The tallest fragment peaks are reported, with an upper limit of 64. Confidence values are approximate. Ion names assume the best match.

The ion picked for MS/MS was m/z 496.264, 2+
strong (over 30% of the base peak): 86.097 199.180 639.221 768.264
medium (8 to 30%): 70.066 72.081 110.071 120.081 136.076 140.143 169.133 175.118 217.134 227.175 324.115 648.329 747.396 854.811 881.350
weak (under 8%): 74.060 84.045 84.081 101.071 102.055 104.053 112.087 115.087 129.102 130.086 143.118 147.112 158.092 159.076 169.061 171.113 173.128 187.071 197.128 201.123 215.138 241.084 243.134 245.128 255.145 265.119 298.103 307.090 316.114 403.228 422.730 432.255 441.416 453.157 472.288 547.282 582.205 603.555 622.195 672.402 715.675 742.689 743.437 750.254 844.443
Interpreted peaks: y1 175.118 | y4 432.255 | y5 547.282 | y6 648.329 | y7 747.396 | y8 844.443 | y8++ 422.730 | b2 245.128 | y1-NH3 158.092 | a2 217.134 | imm P 70.066 | imm V 72.081 | imm T 74.060 | imm R-NH3 112.087 | imm F 120.081
Candidates:
  FPVTDAVSR	99%
Mods: none
Elemental formula: C44H70N12O14
Monoisotopic mass: 990.5134 Da
Matched intensity: 22%
Bond coverage: 6 of 8
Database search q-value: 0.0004
Measured neutral mass: 990.513 Da
Order not shown by the fragments: A6-S8

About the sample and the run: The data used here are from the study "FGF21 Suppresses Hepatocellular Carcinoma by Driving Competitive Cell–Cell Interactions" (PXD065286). Sample from Canis lupus familiaris. Recorded for this sample: strain: MDCK; material: cells; genotype: FLAG-tagged ASK1 stable expression with tetracycline-inducible Scrib shRNA; extract: biotin switch, anti-FLAG immunoprecipitation of ASK1, trypsin digest. Protease for the digest: trypsin. The peptides were measured on Q Exactive.